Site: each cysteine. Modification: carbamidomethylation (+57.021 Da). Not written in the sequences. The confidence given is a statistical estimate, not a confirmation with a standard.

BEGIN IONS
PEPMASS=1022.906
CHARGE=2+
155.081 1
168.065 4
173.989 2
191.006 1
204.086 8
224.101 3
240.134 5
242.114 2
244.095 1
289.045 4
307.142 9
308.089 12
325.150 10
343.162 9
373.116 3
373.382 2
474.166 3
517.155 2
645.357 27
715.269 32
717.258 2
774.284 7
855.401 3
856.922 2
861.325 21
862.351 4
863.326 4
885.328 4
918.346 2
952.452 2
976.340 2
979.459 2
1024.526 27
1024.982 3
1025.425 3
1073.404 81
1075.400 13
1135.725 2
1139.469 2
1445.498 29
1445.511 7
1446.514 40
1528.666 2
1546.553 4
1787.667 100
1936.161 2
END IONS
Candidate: GTVPGSTPCDPN[+0.9840]SGSCYCK
Probability correct: 99%
Other possibilities: none
Mods: deamidation on N12; Chemical formula: C81H125N23O33S3; Theoretical neutral mass: 2043.7972 Da; Protein: Laminin subunit beta-2 (LAMB2, P55268); Location: 476-494; Protein's organism: Homo sapiens; Measured neutral mass: 2043.797 Da; Order not shown by the fragments: G1-V3, P4-S6, P8-D10, S15-Y17, C18-K19
Interpreted peaks:
155.081,internal PG
224.101,internal PGS-18
240.134,b3-18
242.114,internal PGS
307.142,y2
343.162,internal PGST
373.116,internal PCD
474.166,internal TPCD
717.258,y5
774.284,y6
861.325,y7
885.328,y16-18^2
976.340,y8
1073.404,y9
1445.511,y12
1546.553,y13
1787.667,y16

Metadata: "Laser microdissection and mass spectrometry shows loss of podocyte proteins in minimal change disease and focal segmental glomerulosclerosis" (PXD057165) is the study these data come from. The sample analysed here came from Homo sapiens. Observational proteomic study comparing podocyte proteins in laser-microdissected glomeruli from kidney biopsies of adults with minimal change disease and primary focal segmental glomerulosclerosis against membranous nephropathy (proteinuric control) and time-zero kidney transplant biopsies (nonproteinuric control). Each case was processed and analysed separately by label-free LC-MS/MS. enzyme=trypsin. The experiment used Q Exactive as its mass spectrometer.